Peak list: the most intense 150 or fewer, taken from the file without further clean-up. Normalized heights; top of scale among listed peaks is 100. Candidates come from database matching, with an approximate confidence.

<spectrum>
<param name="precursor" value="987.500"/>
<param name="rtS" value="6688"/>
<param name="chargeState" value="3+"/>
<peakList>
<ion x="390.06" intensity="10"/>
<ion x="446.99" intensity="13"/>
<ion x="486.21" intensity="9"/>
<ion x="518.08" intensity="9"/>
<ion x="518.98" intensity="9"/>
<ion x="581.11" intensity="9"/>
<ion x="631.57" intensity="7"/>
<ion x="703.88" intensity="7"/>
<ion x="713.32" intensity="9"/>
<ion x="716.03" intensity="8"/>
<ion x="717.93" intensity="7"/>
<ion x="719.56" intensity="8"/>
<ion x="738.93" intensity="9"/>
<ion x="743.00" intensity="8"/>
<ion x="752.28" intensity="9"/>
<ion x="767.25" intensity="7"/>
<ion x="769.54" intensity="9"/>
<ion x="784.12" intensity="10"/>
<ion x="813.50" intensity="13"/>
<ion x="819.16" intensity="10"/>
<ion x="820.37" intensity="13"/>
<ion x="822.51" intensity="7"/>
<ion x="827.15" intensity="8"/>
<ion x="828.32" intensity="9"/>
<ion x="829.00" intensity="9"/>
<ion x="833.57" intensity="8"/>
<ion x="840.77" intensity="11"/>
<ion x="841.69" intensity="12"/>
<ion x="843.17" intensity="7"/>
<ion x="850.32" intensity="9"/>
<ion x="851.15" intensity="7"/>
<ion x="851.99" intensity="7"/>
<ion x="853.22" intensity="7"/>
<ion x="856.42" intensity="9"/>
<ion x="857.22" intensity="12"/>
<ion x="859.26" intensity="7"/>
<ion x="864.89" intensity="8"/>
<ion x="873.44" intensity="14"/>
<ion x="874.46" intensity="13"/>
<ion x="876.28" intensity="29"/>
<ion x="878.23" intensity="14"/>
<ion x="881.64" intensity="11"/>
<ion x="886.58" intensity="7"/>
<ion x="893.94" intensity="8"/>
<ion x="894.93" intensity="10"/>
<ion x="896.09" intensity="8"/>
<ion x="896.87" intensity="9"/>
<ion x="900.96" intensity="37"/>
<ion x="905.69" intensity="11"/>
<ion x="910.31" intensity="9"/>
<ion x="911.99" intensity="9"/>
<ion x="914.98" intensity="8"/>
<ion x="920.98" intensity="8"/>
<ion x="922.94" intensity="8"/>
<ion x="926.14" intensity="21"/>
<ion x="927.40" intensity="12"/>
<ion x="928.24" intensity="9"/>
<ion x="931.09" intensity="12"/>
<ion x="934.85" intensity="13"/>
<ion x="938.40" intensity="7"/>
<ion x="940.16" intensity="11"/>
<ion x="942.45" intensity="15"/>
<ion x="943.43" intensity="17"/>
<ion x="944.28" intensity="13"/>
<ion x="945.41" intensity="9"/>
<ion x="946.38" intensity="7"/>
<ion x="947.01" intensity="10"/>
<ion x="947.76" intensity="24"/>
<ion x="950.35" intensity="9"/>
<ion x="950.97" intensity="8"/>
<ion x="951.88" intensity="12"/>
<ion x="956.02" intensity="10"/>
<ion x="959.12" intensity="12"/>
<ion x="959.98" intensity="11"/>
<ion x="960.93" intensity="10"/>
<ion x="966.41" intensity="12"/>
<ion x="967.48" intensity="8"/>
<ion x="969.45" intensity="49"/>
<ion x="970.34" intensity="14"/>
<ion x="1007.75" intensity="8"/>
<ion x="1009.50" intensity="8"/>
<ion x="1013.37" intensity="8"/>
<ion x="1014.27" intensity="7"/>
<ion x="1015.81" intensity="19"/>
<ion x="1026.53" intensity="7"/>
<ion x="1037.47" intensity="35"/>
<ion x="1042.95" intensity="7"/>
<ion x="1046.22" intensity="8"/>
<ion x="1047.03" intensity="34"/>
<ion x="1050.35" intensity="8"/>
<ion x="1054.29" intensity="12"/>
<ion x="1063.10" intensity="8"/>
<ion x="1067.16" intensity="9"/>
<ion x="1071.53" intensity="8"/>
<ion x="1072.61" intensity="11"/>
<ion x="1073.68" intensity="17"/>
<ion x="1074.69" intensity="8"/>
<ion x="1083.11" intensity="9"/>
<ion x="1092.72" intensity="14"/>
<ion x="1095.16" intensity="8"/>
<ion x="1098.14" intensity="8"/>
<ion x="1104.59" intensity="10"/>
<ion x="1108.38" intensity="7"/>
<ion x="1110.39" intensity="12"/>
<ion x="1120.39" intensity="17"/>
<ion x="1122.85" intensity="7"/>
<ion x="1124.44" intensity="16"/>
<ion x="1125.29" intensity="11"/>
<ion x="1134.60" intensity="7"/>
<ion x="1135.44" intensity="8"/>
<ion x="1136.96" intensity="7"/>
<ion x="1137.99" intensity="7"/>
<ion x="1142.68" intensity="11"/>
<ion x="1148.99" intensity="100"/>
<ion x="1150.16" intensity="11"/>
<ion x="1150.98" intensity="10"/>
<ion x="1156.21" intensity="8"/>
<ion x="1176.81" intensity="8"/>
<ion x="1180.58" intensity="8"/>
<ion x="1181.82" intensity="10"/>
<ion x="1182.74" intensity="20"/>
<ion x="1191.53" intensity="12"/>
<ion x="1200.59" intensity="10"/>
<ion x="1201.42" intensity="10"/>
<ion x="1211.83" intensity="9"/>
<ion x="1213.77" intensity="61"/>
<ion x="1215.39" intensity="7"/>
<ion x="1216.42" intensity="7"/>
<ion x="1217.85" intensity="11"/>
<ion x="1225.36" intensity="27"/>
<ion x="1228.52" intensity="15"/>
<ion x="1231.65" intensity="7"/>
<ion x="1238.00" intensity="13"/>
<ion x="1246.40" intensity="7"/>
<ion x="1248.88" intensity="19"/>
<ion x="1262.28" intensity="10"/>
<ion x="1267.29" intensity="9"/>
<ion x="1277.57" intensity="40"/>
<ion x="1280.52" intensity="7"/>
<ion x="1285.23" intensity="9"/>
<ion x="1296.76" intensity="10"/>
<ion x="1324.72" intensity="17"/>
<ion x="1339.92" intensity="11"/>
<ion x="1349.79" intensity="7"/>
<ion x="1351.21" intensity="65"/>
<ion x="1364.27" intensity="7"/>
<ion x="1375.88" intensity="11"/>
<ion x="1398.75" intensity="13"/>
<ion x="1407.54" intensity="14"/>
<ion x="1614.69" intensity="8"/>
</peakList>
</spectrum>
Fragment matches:
390.06,b3-NH3
518.08,b5-NH3
581.11,y5
840.77,y15 2+
850.32,b8-H2O
876.28,y16 2+
900.96,y25 3+
926.14,y17 2+
1037.47,y9
1047.03,y19 2+
1110.39,b10
1120.39,y20 2+
1124.44,y10
1125.29,y10 M+1
1148.99,y21 2+
1213.77,y22 2+
1225.36,y11
1277.57,y24 2+
1280.52,b12
1351.21,y25 2+ or b25 2+
Sequence: QMFGAEGFEIVAINDLTSPDMLAHLLK
Match probability: 99%
Molecular formula: C133H210N32O40S2
Theoretical neutral mass: 2959.4824 Da
Backbone bonds with an ion: 13 of 26
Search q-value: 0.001
Observed mass: 2959.478 Da
Residues the ladder does not order: Q1-M2, G4-A5, E9-I10, I13-L16, P19-L22, A23-K27

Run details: Peptides were produced with trypsin as the protease. Mass spectrometer Orbitrap Fusion Lumos, fragmentation CID. Fragments were measured at unit resolution, so match them within 0.5 m/z.